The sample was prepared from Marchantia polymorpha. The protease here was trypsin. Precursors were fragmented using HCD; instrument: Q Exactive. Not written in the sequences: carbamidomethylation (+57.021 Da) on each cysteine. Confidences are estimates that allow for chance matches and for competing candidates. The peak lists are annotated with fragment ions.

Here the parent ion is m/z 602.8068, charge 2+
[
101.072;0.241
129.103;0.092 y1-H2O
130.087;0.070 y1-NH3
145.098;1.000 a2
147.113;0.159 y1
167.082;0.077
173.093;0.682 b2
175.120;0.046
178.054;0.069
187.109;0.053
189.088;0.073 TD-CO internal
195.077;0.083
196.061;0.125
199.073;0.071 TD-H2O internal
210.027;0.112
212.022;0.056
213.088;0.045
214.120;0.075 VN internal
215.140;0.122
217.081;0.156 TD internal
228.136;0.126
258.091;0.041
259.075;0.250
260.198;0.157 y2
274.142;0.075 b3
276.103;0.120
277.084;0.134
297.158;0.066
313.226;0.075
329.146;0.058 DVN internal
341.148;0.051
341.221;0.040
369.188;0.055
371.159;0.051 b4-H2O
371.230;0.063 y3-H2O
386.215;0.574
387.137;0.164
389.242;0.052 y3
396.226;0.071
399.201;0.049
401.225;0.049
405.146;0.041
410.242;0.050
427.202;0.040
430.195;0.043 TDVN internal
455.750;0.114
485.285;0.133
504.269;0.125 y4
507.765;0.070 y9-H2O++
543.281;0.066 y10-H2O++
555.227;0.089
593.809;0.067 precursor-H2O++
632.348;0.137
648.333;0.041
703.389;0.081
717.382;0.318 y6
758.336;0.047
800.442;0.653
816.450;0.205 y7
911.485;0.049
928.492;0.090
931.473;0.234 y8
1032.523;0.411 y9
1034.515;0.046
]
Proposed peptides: {"TATDVNVDEIK": "near certain, 99%"}
PTMs: none | Matched intensity: 49% | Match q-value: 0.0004 | Order taken from the database: T1-A2, N6-V7